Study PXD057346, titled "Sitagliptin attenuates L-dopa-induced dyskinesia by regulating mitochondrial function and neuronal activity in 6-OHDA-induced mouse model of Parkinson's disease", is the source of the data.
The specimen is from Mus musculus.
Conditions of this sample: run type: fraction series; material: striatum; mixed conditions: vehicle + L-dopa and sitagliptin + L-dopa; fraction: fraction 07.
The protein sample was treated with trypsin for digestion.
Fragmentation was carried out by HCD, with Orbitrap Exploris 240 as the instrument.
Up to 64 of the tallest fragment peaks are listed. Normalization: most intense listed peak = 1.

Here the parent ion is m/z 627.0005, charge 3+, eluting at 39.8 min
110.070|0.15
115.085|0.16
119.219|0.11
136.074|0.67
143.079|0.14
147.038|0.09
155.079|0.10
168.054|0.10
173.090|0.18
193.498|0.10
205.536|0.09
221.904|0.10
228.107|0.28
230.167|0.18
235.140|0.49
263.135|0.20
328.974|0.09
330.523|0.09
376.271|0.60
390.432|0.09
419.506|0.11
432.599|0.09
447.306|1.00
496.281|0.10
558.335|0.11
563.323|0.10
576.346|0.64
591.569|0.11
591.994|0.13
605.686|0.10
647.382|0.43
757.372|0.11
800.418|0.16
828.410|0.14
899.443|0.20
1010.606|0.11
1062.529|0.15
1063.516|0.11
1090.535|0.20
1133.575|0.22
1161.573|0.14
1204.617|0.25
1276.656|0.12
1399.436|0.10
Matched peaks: [(376.271, "y_1+"), (447.306, "y_2+"), (576.346, "y_3+"), (647.382, "y_4+"), (263.135, "b_2+"), (1090.535, "b_10+"), (1161.573, "b_11+"), (558.335, "y_3-H2O+"), (800.418, "y_14-NH3++"), (235.140, "a_2+"), (1133.575, "a_11+"), (115.085, "internal AA-CO"), (143.079, "internal AA"), (155.079, "internal AT-H2O"), (173.090, "internal AT"), (136.074, "Y immonium"), (230.167, "tag ion")]
Peptide candidates: {"VYEELRATGAAAAEAK(tmt)": "90%"}
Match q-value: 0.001
Taxon: Mus musculus
Precursor neutral mass: 1877.980 Da
Stretches of unproven order: V1-Y2, E3-A10